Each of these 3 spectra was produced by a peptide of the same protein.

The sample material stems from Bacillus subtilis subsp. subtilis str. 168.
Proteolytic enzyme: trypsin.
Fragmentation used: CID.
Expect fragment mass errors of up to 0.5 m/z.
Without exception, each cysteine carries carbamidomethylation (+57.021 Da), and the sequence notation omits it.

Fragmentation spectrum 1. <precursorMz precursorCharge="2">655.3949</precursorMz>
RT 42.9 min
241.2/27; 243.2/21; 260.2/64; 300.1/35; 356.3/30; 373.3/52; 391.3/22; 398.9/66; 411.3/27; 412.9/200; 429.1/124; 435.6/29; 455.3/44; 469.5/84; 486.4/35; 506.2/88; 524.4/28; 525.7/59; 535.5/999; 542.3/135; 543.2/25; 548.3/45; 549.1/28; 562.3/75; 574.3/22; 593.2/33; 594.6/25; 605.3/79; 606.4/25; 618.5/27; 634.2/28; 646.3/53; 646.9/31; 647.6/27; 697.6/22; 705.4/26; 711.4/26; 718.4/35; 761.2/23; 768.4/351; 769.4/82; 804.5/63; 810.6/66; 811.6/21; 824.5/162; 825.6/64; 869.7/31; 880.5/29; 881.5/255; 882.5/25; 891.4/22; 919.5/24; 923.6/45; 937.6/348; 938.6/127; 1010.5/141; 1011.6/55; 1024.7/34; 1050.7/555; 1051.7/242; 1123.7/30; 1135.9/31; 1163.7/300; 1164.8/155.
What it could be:
* (+26)-VDAERNLLLIK (high)
Peaks accounted for:
241.2/27 b2; 243.2/21 y2-NH3; 260.2/64 y2; 300.1/35 ?; 356.3/30 ?; 373.3/52 y3; 391.3/22 ?; 398.9/66 ?; 411.3/27 ?; 412.9/200 b7++; 429.1/124 ?; 435.6/29 ?; 455.3/44 ?; 469.5/84 b8++ or y4-NH3; 486.4/35 y4; 506.2/88 ?; 524.4/28 ?; 525.7/59 ?; 535.5/999 y9++; 542.3/135 ?; 543.2/25 ?; 548.3/45 ?; 549.1/28 ?; 562.3/75 ?; 574.3/22 ?; 593.2/33 ?; 594.6/25 ?; 605.3/79 ?; 606.4/25 ?; 618.5/27 ?; 634.2/28 ?; 646.3/53 ?; 646.9/31 ?; 647.6/27 ?; 697.6/22 ?; 705.4/26 ?; 711.4/26 b6; 718.4/35 ?; 761.2/23 ?; 768.4/351 ?; 769.4/82 ?; 804.5/63 ?; 810.6/66 ?; 811.6/21 ?; 824.5/162 b7; 825.6/64 b7 isotope; 869.7/31 y7; 880.5/29 ?; 881.5/255 ?; 882.5/25 ?; 891.4/22 ?; 919.5/24 b8-H2O; 923.6/45 ?; 937.6/348 b8; 938.6/127 b8 isotope; 1010.5/141 ?; 1011.6/55 ?; 1024.7/34 ?; 1050.7/555 b9; 1051.7/242 b9 isotope; 1123.7/30 ?; 1135.9/31 ?; 1163.7/300 b10; 1164.8/155 b10 isotope.

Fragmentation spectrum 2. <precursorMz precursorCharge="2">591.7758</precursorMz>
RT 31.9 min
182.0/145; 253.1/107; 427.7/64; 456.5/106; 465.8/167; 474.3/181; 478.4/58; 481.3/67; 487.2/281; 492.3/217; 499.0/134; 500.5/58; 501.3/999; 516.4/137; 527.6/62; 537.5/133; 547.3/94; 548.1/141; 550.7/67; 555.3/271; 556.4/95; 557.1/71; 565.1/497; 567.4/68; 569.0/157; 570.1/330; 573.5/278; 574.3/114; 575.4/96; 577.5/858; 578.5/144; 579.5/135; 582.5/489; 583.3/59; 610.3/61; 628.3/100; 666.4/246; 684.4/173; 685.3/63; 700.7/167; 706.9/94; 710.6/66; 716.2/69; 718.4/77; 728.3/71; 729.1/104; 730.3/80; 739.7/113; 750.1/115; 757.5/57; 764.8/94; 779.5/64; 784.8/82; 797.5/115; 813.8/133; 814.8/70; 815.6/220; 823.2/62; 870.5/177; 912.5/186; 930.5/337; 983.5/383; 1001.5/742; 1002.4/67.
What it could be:
* ELRGVEMDAY (very high)
Peaks accounted for:
182.0/145 y1; 253.1/107 y2; 427.7/64 ?; 456.5/106 ?; 465.8/167 b8++; 474.3/181 ?; 478.4/58 ?; 481.3/67 y4-H2O; 487.2/281 ?; 492.3/217 ?; 499.0/134 ?; 500.5/58 ?; 501.3/999 b9++; 516.4/137 ?; 527.6/62 ?; 537.5/133 ?; 547.3/94 ?; 548.1/141 ?; 550.7/67 ?; 555.3/271 b5; 556.4/95 b5 isotope; 557.1/71 ?; 565.1/497 ?; 567.4/68 ?; 569.0/157 ?; 570.1/330 ?; 573.5/278 ?; 574.3/114 ?; 575.4/96 ?; 577.5/858 ?; 578.5/144 ?; 579.5/135 ?; 582.5/489 precursor-H2O++; 583.3/59 ?; 610.3/61 y5-H2O; 628.3/100 y5; 666.4/246 b6-H2O; 684.4/173 b6; 685.3/63 b6 isotope; 700.7/167 ?; 706.9/94 ?; 710.6/66 ?; 716.2/69 ?; 718.4/77 ?; 728.3/71 ?; 729.1/104 ?; 730.3/80 ?; 739.7/113 ?; 750.1/115 ?; 757.5/57 ?; 764.8/94 ?; 779.5/64 ?; 784.8/82 ?; 797.5/115 ?; 813.8/133 ?; 814.8/70 ?; 815.6/220 b7; 823.2/62 ?; 870.5/177 ?; 912.5/186 b8-H2O; 930.5/337 b8; 983.5/383 b9-H2O; 1001.5/742 b9; 1002.4/67 b9 isotope.

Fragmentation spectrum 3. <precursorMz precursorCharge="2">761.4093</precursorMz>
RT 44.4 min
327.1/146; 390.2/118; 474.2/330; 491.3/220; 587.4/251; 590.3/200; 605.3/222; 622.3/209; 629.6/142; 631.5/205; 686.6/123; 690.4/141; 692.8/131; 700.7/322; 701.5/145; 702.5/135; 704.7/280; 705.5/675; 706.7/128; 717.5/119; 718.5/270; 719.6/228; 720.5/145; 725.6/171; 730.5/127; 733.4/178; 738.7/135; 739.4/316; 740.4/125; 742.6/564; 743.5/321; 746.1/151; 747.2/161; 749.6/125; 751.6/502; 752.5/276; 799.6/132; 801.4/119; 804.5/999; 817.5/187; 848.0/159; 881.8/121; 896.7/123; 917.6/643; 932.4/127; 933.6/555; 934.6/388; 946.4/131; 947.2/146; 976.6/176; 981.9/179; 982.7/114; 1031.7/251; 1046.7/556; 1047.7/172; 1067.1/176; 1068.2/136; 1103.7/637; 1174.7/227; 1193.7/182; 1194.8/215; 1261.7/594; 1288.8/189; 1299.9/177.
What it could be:
* IFSAGEIVDVTGVSK (very high)
Peaks accounted for:
327.1/146 ?; 390.2/118 y4; 474.2/330 ?; 491.3/220 y5; 587.4/251 b6-H2O; 590.3/200 y6; 605.3/222 b6; 622.3/209 ?; 629.6/142 ?; 631.5/205 y13++; 686.6/123 ?; 690.4/141 a7; 692.8/131 ?; 700.7/322 ?; 701.5/145 ?; 702.5/135 ?; 704.7/280 ?; 705.5/675 y7; 706.7/128 y7 isotope; 717.5/119 ?; 718.5/270 b7; 719.6/228 ?; 720.5/145 ?; 725.6/171 ?; 730.5/127 ?; 733.4/178 ?; 738.7/135 ?; 739.4/316 ?; 740.4/125 ?; 742.6/564 ?; 743.5/321 ?; 746.1/151 ?; 747.2/161 ?; 749.6/125 ?; 751.6/502 ?; 752.5/276 ?; 799.6/132 b8-H2O; 801.4/119 ?; 804.5/999 y8; 817.5/187 b8; 848.0/159 ?; 881.8/121 ?; 896.7/123 ?; 917.6/643 y9; 932.4/127 b9; 933.6/555 ?; 934.6/388 ?; 946.4/131 ?; 947.2/146 ?; 976.6/176 ?; 981.9/179 ?; 982.7/114 ?; 1031.7/251 b10; 1046.7/556 y10; 1047.7/172 y10 isotope; 1067.1/176 ?; 1068.2/136 ?; 1103.7/637 y11; 1174.7/227 y12; 1193.7/182 ?; 1194.8/215 ?; 1261.7/594 y13; 1288.8/189 b13; 1299.9/177 ?.

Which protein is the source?
Large ribosomal subunit protein uL3 (rplC, P42920).

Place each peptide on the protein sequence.
ELRGVEMDAY (82-91), IFSAGEIVDVTGVSK (101-115), VDAERNLLLIK (179-189).

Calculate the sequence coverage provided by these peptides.
36/209 residues (17%).